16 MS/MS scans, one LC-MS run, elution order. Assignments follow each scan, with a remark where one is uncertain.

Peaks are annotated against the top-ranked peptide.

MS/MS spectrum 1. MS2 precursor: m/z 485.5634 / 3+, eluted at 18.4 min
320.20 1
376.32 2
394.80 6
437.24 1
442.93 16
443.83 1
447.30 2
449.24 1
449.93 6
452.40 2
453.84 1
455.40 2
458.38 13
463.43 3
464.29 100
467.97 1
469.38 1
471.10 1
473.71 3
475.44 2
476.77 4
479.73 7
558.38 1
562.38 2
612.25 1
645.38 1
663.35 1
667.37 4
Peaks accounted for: none
Assignment: not identified

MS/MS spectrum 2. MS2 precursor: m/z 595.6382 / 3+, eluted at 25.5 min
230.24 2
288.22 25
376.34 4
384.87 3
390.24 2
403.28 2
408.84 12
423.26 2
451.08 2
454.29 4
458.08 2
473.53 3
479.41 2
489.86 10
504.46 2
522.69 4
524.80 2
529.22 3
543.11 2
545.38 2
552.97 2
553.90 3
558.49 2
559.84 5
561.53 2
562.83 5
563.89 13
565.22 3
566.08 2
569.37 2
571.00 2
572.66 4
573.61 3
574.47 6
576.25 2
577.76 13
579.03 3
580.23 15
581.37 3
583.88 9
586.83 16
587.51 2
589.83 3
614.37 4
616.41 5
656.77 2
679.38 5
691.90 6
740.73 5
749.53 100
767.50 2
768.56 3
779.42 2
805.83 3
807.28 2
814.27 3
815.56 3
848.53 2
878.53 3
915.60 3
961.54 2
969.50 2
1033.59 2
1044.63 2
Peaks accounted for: none
Assignment: unassigned

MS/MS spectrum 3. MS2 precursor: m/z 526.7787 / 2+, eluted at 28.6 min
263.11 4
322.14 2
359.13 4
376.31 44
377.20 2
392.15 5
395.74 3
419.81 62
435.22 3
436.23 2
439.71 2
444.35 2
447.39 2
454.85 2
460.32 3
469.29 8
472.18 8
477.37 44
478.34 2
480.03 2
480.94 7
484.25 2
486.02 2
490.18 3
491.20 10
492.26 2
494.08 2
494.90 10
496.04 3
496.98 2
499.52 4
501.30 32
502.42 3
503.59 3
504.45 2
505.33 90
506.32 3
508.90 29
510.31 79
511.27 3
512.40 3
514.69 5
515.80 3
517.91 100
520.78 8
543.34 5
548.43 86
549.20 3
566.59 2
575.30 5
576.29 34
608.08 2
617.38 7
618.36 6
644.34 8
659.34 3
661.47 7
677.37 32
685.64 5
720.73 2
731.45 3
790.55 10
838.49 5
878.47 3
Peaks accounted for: none
Assignment: unassigned

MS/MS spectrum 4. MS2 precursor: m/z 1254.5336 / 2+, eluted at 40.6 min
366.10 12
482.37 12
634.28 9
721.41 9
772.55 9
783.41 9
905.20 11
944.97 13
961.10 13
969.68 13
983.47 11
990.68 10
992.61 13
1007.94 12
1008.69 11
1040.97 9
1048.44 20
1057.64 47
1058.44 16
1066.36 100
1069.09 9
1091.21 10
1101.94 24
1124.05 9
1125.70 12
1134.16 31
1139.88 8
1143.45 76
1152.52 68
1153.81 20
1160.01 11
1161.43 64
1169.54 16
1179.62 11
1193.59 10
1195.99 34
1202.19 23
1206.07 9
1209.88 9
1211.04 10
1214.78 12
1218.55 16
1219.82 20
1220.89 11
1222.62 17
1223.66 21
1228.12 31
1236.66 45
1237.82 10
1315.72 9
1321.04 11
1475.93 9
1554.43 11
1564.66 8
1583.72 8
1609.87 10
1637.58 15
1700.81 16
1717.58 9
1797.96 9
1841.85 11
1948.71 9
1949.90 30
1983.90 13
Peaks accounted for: none
Assignment: unknown

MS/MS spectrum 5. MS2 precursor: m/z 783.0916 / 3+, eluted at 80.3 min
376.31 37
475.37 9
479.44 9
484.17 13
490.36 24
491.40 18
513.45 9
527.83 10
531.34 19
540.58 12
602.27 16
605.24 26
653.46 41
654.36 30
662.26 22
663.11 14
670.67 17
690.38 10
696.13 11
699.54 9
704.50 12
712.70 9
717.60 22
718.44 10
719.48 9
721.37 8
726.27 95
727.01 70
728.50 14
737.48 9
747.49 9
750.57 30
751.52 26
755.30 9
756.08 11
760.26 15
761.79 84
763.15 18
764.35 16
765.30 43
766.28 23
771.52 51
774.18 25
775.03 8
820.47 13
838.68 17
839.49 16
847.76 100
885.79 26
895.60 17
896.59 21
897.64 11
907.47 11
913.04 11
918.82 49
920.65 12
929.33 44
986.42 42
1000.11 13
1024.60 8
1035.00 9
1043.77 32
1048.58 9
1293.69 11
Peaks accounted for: none
Assignment: no confident match

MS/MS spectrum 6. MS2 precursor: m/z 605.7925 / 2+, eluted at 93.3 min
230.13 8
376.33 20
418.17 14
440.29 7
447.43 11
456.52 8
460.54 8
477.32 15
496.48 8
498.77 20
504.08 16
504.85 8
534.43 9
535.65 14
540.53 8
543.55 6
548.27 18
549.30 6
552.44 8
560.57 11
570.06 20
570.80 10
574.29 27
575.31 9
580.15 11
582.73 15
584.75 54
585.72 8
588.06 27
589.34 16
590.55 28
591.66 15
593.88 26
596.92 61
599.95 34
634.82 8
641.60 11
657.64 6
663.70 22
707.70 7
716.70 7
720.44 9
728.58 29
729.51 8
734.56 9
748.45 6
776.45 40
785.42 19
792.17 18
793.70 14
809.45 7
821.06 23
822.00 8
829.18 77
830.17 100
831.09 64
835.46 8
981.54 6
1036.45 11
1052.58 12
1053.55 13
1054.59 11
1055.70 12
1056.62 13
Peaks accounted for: 548.27 [y4], 734.56 [y5], 477.32 [b2], 720.44 [b4], 1036.45 [b6], 596.92 [p-H2O²⁺], 549.30 [y4 iso1]
Assignment: (+229.16)-C(+57.02)SWGC(+57.02)RR 70% or none of these 30%

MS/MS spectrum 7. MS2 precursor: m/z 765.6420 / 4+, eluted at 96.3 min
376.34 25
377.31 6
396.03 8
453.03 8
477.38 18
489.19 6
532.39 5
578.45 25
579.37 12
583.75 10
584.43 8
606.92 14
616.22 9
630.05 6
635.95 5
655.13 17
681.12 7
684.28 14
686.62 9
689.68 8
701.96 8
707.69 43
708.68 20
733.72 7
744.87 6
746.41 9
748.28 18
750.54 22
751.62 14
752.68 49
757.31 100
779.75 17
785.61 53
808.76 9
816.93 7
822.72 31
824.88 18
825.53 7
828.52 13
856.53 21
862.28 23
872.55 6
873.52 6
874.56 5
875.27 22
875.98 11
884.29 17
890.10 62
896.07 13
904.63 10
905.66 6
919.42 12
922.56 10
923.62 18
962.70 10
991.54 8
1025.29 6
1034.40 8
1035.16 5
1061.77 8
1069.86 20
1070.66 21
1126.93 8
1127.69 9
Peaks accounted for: none
Assignment: unknown

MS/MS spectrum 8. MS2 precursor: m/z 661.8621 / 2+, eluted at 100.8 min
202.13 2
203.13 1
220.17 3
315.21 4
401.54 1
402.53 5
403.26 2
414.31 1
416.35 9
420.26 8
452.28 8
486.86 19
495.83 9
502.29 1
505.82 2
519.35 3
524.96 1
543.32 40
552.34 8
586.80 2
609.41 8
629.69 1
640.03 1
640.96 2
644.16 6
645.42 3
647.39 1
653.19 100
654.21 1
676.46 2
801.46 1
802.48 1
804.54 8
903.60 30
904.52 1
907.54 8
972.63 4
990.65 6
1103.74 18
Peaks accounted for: none
Assignment: no confident match

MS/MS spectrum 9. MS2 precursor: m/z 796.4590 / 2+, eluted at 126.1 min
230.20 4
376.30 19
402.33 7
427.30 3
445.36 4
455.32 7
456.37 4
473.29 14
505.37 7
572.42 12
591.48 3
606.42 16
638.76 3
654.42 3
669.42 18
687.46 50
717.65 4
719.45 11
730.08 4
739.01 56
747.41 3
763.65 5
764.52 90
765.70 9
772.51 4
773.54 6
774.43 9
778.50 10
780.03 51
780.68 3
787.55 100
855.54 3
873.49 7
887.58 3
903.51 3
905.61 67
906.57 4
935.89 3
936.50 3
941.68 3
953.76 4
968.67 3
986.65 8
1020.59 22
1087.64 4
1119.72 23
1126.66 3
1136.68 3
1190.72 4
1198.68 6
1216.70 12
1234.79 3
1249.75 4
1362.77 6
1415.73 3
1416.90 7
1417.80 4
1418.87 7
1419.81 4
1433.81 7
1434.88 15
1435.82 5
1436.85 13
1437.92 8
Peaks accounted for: none
Assignment: unidentified

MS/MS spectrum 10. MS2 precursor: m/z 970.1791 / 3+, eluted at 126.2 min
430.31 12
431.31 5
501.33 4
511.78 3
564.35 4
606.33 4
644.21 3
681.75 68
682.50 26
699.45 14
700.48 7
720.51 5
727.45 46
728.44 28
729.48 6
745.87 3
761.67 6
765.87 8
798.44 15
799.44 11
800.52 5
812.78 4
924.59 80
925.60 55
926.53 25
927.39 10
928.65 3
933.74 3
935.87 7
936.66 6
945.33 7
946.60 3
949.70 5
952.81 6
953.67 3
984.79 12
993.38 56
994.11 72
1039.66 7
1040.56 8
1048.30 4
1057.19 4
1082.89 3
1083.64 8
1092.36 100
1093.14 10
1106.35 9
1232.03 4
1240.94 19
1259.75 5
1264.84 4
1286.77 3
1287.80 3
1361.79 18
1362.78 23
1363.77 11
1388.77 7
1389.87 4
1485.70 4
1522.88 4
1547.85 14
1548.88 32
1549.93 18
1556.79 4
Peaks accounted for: none
Assignment: no reliable match

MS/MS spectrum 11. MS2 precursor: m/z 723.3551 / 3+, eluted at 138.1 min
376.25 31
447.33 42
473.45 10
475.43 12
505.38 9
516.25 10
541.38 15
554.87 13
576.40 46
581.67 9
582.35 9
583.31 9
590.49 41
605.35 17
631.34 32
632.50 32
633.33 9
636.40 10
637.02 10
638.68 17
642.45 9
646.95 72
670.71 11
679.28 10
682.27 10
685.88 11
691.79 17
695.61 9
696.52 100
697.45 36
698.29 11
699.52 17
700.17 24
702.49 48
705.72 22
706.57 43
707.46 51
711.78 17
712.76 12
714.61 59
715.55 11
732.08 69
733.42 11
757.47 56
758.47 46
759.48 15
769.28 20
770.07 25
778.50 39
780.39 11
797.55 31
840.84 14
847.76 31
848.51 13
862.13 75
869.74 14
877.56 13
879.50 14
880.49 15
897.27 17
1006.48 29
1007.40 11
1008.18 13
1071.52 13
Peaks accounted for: none
Assignment: not identified

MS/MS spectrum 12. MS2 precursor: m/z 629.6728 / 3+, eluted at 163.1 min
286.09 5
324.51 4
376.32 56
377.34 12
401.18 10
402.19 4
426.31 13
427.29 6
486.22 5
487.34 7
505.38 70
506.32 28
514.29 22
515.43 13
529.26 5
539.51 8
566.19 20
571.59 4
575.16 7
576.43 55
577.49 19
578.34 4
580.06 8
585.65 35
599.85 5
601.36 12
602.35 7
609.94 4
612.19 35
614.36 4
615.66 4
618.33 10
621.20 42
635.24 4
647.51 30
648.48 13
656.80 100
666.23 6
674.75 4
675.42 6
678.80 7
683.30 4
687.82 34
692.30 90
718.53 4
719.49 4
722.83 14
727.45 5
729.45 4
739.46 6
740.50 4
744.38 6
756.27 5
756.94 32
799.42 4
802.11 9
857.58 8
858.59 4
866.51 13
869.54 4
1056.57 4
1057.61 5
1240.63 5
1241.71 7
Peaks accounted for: none
Assignment: not identified

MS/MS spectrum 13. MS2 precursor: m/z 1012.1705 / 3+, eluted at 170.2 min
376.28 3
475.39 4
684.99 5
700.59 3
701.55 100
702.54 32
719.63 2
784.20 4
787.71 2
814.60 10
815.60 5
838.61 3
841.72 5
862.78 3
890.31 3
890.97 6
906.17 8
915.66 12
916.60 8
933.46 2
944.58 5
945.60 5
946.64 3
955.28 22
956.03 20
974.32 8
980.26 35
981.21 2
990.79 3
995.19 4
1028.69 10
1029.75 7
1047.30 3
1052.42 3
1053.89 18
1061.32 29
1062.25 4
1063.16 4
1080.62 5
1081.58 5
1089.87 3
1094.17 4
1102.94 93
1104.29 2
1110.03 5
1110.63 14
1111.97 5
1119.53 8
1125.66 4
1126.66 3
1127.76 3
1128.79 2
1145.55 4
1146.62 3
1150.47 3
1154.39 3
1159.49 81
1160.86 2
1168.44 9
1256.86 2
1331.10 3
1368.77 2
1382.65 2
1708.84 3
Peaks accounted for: none
Assignment: no confident match

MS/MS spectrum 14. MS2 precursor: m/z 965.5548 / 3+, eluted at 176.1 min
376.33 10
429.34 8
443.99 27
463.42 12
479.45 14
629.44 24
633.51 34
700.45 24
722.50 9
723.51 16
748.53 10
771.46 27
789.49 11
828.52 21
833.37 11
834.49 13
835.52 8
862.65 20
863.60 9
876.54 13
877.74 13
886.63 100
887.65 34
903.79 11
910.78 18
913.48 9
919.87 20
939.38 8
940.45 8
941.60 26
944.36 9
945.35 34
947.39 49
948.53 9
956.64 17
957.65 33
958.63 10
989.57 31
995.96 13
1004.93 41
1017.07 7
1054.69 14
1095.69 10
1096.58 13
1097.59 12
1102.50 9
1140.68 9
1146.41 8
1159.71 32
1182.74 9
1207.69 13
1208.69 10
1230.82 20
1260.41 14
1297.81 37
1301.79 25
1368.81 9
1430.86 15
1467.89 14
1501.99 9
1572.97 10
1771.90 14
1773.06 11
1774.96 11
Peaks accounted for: none
Assignment: unassigned

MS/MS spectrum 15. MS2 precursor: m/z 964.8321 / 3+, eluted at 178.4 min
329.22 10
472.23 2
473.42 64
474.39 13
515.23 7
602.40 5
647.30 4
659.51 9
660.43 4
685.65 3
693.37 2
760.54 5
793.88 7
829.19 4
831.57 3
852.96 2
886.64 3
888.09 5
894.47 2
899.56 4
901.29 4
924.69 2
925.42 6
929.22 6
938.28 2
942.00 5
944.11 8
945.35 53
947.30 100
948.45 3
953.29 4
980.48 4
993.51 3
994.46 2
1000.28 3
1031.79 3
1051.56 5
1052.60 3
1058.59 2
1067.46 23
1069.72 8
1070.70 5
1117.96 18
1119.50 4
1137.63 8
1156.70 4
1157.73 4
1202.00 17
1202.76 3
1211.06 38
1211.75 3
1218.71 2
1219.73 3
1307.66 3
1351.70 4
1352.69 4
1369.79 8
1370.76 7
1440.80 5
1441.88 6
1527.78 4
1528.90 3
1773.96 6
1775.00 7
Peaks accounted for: none
Assignment: no reliable match

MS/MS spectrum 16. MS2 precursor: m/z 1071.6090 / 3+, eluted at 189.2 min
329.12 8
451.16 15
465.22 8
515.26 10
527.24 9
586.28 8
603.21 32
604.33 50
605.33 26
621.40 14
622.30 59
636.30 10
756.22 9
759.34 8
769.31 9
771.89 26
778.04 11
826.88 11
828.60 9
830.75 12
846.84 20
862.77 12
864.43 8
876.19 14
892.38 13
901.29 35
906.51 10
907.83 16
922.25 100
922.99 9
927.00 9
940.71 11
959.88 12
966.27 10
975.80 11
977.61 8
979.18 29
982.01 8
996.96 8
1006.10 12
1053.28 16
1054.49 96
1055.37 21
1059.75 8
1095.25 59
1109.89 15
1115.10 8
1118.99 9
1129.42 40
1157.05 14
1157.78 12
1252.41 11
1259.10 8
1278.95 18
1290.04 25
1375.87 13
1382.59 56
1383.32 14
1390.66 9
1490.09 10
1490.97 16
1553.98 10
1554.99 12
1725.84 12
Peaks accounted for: none
Assignment: no peptide assigned

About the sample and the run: Sample organism: Homo sapiens. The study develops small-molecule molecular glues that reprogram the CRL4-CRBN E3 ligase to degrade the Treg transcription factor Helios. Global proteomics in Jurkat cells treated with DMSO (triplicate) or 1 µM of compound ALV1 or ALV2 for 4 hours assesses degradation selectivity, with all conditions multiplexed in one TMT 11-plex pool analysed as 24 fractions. Conditions of this sample: run type: fraction series; strain: Jurkat; material: cells; health: T-cell acute lymphoblastic leukemia cell line; time: 4 hours; tmt channels: vehicle (DMSO) x3, ALV1 1 µM, ALV2 1 µM; fraction: 13. The peptides come from proteins digested with trypsin. Acquisition details: instrument Orbitrap Fusion Lumos, fragmentation CID. Fragment masses are of low resolution, good to about 0.5 m/z.